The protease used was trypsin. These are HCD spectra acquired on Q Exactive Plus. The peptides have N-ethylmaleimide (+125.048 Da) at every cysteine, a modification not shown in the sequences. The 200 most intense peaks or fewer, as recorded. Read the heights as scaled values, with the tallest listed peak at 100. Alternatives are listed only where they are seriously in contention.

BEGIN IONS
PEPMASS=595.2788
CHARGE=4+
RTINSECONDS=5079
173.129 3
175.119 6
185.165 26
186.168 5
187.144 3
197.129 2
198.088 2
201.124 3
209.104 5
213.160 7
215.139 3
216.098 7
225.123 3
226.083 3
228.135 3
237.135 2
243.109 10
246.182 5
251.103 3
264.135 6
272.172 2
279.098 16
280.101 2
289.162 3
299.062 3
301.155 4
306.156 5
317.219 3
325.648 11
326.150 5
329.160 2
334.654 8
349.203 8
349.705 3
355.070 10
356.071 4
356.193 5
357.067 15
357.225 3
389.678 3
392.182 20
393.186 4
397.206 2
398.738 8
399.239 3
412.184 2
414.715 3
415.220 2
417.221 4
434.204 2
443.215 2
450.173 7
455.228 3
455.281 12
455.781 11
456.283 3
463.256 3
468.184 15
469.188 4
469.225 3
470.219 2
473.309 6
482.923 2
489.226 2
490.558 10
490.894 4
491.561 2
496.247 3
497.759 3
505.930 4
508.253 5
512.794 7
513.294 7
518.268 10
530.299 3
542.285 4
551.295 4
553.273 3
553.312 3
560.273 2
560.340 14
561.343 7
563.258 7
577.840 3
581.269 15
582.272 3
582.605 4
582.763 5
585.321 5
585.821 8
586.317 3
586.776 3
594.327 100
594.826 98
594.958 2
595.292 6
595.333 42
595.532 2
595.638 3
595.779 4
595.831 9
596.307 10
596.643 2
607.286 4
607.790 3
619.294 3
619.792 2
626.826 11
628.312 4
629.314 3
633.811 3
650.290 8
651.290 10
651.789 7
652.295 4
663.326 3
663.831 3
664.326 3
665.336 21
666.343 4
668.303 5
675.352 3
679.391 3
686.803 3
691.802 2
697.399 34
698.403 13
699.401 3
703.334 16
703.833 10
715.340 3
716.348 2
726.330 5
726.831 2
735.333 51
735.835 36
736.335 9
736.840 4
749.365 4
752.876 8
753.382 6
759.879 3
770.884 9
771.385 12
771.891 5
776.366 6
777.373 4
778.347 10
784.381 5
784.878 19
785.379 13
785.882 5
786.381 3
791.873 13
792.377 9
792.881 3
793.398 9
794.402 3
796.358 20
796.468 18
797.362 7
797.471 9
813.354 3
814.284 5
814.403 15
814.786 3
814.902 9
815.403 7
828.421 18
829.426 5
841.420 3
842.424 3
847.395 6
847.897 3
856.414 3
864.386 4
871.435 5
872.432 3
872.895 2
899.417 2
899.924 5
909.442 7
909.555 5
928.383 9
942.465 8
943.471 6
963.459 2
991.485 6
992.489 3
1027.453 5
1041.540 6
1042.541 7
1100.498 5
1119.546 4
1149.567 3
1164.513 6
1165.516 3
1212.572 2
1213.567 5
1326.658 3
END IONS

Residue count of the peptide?
Number of residues: 22.

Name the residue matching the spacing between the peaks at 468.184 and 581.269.
The gap comes to 113.085. The residue that fits is leucine or isoleucine (L/I), residue mass 113.084.

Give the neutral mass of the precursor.
By the relation M = (m/z − 1.00728) × 4, M is 2377.086 Da.

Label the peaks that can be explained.
y1+ (175.119), b2+ (209.104), int. PAH (306.156), b7-H2O++ (325.648), b7-H2O++ isotope (326.150), b7++ (334.654), b8-H2O++ (389.678), y3-NH3+ (434.204), int. PAHH (443.215), b5-H2O+ (450.173), b9++ (455.228), b5+ (468.184), b5+ isotope (469.188), y13+++ (490.558), y13+++ isotope (490.894), y4+ (508.253), int. PAHHV (542.285), a6+ (553.273), b6-H2O+ (563.258), b6+ (581.269), b6+ isotope (582.272), y10++ (582.763), y11-CH4SO++ (619.294), y11-CH4SO++ isotope (619.792), b7-H2O+ (650.290), y11++ (651.290), y11++ isotope (651.789), y11++ 2nd isotope (652.295), b7+ (668.303), y12++ (686.803), y13-CH4SO++ (703.334), y13-CH4SO++ isotope (703.833), y13-H2O++ (726.330), y13-H2O++ isotope (726.831), y13++ (735.333), y13++ isotope (735.835), y13++ 2nd isotope (736.335), y13++ 3rd isotope (736.840), y14-CH4SO++ (759.879), b8-H2O+ (778.347), y14++ (791.873), y14++ isotope (792.377), y14++ 2nd isotope (792.881), b8+ (796.358), b8+ isotope (797.362), y7+ (813.354), y15-NH3++ (847.395), y15-NH3++ isotope (847.897), y8-CH4SO+ (864.386), y16++ (899.417), b9+ (909.442), y8+ (928.383), y9-CH4SO+ (963.459), y9+ (1027.453), y10+ (1164.513), y10+ isotope (1165.516)

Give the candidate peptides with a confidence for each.
HADGSISQLPAHHVDTGM[+15.9949]GFER (confidence 99%)

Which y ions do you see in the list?
y1, y4, y7, y8, y9, y10, y11, y12, y13, y14 and y16.

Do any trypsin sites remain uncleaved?
Count: 0.

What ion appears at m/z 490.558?
The m/z 490.558 peak is y13+++, meaning the last 13 residues (PAHHVDTGMGFER), charge 3+.

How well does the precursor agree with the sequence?
Error -0.4 ppm vs. calculated m/z 595.2790.